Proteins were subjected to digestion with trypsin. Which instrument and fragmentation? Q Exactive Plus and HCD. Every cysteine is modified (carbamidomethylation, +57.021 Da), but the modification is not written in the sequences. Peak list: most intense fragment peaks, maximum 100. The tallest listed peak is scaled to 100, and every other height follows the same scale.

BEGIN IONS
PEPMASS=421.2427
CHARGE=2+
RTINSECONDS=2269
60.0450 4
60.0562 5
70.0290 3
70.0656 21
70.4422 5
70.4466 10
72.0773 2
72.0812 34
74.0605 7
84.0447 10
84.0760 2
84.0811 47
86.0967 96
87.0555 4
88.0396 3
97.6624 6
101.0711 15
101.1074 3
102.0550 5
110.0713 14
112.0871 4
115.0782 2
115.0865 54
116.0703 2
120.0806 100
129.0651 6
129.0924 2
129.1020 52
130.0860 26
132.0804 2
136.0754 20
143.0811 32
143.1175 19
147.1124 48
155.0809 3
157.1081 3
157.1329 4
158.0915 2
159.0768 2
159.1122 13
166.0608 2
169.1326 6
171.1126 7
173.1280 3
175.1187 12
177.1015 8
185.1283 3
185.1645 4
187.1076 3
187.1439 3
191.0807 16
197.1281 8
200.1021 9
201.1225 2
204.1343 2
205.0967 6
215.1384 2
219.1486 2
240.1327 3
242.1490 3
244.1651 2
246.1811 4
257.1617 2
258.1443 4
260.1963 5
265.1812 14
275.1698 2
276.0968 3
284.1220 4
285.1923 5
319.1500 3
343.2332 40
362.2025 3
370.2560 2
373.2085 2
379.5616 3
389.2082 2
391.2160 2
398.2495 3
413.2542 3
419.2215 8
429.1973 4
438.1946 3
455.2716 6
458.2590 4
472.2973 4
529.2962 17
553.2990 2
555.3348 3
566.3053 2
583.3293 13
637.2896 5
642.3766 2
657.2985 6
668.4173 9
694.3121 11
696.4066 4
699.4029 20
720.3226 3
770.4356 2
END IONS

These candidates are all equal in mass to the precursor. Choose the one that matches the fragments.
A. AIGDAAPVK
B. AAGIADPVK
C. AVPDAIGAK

Candidate B. b and y ions matched: 6 for A, 10 for B and 4 for C.

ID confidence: firm
Fragment matches: 147.11 -> y1 | 246.18 -> y2 | 343.23 -> y3 | 458.26 -> y4 | 529.30 -> y5 | 642.38 -> y6 | 699.40 -> y7 | 770.44 -> y8 | 143.08 -> b2 | 200.10 -> b3 | 129.10 -> y1-H2O | 130.09 -> y1-NH3 | 115.09 -> a2 | 242.15 -> int. AGI | 284.12 -> int. ADP | 70.07 -> P immonium | 72.08 -> V immonium | 84.08 -> K-NH3 immonium | 86.10 -> L/I immonium | 88.04 -> D immonium | 101.11 -> K immonium